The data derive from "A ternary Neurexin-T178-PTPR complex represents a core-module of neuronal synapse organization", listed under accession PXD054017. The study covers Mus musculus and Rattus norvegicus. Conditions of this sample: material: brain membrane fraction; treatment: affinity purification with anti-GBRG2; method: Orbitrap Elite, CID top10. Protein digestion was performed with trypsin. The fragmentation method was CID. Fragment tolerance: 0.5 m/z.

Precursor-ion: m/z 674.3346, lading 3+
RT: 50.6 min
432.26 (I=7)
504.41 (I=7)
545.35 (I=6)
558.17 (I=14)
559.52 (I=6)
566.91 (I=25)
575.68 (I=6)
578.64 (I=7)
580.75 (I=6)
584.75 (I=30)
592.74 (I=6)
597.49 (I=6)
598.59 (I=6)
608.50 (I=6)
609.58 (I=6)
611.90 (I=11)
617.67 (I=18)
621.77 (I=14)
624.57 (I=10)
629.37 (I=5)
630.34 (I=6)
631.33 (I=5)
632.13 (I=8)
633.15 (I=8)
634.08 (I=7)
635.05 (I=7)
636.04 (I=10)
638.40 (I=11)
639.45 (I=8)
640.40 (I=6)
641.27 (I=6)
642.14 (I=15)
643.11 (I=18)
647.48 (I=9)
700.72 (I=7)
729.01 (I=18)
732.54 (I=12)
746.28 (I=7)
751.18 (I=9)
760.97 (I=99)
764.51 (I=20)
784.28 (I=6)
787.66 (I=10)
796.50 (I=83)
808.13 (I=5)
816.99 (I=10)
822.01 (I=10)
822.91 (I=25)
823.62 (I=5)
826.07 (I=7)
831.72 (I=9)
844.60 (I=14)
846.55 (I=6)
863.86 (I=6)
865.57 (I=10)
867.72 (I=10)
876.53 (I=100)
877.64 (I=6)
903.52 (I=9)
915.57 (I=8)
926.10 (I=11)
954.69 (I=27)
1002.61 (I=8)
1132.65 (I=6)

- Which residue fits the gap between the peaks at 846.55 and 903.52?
  The difference is 56.97, which corresponds to glycine (G), residue mass 57.02.

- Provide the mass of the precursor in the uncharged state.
  Subtract 1.00728 from the m/z and multiply the result by 3: 2019.982 Da.

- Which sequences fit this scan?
  LGVC[Carbamidomethyl]AGESSAWGSVRPLM[Oxidation]K (99%)

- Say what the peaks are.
  y4 = 504.41, y7 = 846.55, y8 = 903.52, y9^2 = 545.35, y10^2 = 580.75, y11^2 = 624.57, y13^2 = 732.54, y14^2 = 760.97, y15^2 = 796.50, y16^2 = 876.53, y16^3 = 584.75, y17^2 = 926.10, y18^2 = 954.69, b6 = 558.17, b16^2 = 808.13

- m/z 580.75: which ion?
  The peak at m/z 580.75 is assigned to y10^2, which represents the last 10 residues (AWGSVRPLMK), charge 2+.

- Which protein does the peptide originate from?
  Polyisoprenoid diphosphate/phosphate phosphohydrolase PLPP6 (Plpp6, Q9D4F2, Mus musculus), residues 114 to 132; number of other genes with the same peptide: 1.

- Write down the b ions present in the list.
  b6 and b16.